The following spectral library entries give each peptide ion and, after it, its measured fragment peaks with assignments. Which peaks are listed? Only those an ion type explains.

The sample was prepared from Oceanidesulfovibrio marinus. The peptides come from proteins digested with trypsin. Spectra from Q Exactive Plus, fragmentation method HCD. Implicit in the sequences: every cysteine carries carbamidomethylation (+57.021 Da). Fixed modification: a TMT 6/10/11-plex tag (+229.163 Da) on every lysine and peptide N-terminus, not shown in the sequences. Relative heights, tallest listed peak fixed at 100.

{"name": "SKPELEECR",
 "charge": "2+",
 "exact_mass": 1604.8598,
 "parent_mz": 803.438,
 "Mz": [335.149, 794.925, 230.170, 175.119, 464.192, 674.461, 1271.723, 932.413, 706.317, 794.428, 900.554, 1142.680, 646.463, 317.201, 716.374, 645.339, 571.844, 636.363],
 "int": [100, 81, 51, 38, 30, 29, 27, 25, 21, 20, 17, 16, 9, 9, 8, 8, 7, 5],
 "label": ["y2", "p-NH3 2+", "cleaved tag", "y1", "y3", "b2", "b7", "y7", "y5", "p-H2O 2+", "b4", "b6", "a2", "b1", "b8 2+", "y8 2+", "b6 2+", "b7 2+"]}
Assignment confidence: firm, 99%

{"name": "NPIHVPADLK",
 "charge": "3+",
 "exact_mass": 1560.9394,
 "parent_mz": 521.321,
 "Mz": [110.071, 346.207, 554.349, 772.476, 691.408, 386.741, 489.359, 604.387, 755.449, 376.275, 675.424, 230.170, 344.212, 141.102, 169.097, 284.124, 790.476, 526.356, 663.412, 395.742, 441.265, 209.139, 762.479, 436.276, 237.134, 397.207],
 "int": [100, 99, 88, 79, 43, 35, 34, 29, 27, 24, 22, 21, 20, 16, 16, 15, 12, 11, 9, 8, 6, 4, 4, 3, 3, 3],
 "label": ["immonium H", "b4 2+", "b3", "y5", "b4", "y5 2+", "y2", "y3", "y5-NH3", "y1", "y4", "cleaved tag", "b1", "int(PA-CO)", "int(PA)", "int(PAD)", "b5", "a3", "a4", "b5 2+", "b2", "int(HV-CO)", "a5", "y6 2+", "int(HV)", "int(PADL)"]}
Assignment confidence: firm, 99%

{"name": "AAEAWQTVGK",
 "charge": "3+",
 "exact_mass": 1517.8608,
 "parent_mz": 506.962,
 "Mz": [433.297, 572.323, 159.091, 501.286, 532.365, 633.413, 758.403, 212.103, 230.170, 101.071, 376.275, 173.128, 730.408, 544.329, 372.243, 969.497, 886.460, 744.447, 315.144, 301.207, 743.462, 554.314, 201.123, 258.123, 761.470, 230.113, 266.686, 473.291, 987.507],
 "int": [100, 85, 76, 32, 28, 28, 23, 13, 12, 12, 11, 9, 7, 5, 5, 5, 5, 4, 4, 3, 3, 3, 3, 3, 2, 2, 2, 2, 2],
 "label": ["y2", "b4", "immonium W", "b3", "y3", "y4", "b5", "int(QT-H2O)", "cleaved tag", "immonium Q", "y1", "int(TV-CO)", "a5", "a4", "b2", "b7-H2O", "b6", "y5-NH3", "int(WQ)", "b1", "y5-H2O", "b4-H2O", "int(TV)", "int(AW)", "y5", "int(QT)", "y3 2+", "a3", "b7"]}
Assignment confidence: firm, 99%

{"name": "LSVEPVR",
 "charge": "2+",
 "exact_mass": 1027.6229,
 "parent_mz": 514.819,
 "Mz": [175.119, 658.397, 371.239, 230.170, 354.212, 158.092, 343.254, 529.354, 854.520, 686.382, 430.285, 755.447, 315.259, 505.812, 257.160, 630.401, 169.133, 112.087, 482.276, 197.128, 102.055, 826.519, 599.351, 157.108, 227.102, 274.187],
 "int": [100, 53, 39, 36, 17, 13, 12, 12, 11, 10, 9, 9, 7, 6, 6, 6, 6, 5, 5, 5, 4, 3, 3, 3, 3, 2],
 "label": ["y1", "b4", "y3", "cleaved tag", "y3-NH3", "y1-NH3", "b1", "b3", "b6", "y6", "b2", "b5", "a1", "p-H2O 2+", "y2-NH3", "a4", "int(PV-CO)", "immonium R-NH3", "y4-H2O", "int(PV)", "immonium E", "a6", "y5", "y1-H2O", "int(EP)", "y2"]}
Assignment confidence: firm, 99%